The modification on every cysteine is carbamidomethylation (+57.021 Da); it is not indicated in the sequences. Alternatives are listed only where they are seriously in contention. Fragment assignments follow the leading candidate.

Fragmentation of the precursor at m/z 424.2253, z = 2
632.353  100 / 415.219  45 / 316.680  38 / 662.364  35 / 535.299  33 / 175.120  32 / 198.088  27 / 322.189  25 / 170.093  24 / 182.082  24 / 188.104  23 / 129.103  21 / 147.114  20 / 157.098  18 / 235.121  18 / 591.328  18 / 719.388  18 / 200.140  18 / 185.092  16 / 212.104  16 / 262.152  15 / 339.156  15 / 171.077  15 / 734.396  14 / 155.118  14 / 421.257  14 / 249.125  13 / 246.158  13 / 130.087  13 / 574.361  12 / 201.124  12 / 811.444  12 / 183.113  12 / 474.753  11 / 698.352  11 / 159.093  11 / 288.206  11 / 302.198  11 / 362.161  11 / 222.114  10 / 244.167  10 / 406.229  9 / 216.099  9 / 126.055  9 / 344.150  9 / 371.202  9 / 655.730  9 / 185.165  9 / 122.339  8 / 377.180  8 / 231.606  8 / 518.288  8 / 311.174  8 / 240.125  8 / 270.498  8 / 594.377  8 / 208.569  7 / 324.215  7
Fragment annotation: 175.120 is y1 +R | 322.189 is y2 +F | 421.257 is y3 +V | 535.299 is y4 +N | 632.353 is y5 +P | 316.680 is y5^2+ | 719.388 is y6 +S | 216.099 is b2 +QS | 198.088 is b2-18 | 188.104 is a2 | 415.219 is prec-18^2+ | 311.174 is internal PNV
Putative IDs: {"QSPNVFR": "99%"}
Modifications: none
Molecular formula: C37H58N12O11
Theoretical neutral mass: 846.4348 Da
Precursor error: +1.5 ppm
Matched intensity: 38%
Backbone bonds with an ion: 6 of 6
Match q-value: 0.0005

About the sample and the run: The peptides result from digestion with trypsin. Acquired on LTQ Orbitrap Elite with HCD.